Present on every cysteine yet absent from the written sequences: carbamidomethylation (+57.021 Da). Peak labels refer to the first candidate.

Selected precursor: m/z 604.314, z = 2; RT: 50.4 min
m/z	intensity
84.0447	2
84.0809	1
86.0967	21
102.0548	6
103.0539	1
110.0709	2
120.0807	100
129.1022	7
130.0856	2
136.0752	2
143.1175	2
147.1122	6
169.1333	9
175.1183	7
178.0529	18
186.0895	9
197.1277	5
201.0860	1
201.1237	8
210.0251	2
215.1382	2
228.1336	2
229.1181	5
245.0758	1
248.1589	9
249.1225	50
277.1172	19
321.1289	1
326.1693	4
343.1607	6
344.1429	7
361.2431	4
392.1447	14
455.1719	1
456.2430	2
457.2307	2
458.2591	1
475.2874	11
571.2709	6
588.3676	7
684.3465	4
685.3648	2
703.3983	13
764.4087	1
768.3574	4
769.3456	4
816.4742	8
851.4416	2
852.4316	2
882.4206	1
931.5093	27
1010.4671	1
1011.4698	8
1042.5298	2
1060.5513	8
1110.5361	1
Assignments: 147.1122: y1 +K, 248.1589: y2 +T, 361.2431: y3 +I, 475.2874: y4 +N, 588.3676: y5 +I, 703.3983: y6 +D, 816.4742: y7 +L, 931.5093: y8 +D, 1060.5513: y9 +E, 277.1172: b2 +FE, 392.1447: b3 +D, 129.1022: y1-H2O, 130.0856: y1-NH3, 458.2591: y4-NH3, 1042.5298: y9-H2O, 249.1225: a2, 197.1277: IT-H2O internal, 201.1237: DL-CO internal, 215.1382: IT internal, 228.1336: IN internal, 229.1181: DL internal, 245.0758: ED internal, 343.1607: DIN internal, 344.1429: DLD internal, 456.2430: LDIN internal, 457.2307: DLDI internal, 84.0447: Imm-E-H2O, 84.0809: Imm-K-NH3, 86.0967: Imm-L/I, 102.0548: Imm-E, 120.0807: Imm-F
Candidate peptides:
  FEDLDINITK (prob. 0.99)
Modifications: none; Chemical formula: C54H86N12O19; Calculated mass: 1206.6132 Da; Bond coverage: 9 of 9; Protein: Large ribosomal subunit assembly factor BipA (bipA, A0A9R0P5I1); Position in protein: 561-570; Measured neutral mass: 1206.613 Da

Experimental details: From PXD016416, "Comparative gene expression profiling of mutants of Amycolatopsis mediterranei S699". Organism of origin: Amycolatopsis mediterranei S699. The sample: material: cells. Proteins were proteolysed with trypsin. The data come from Q Exactive.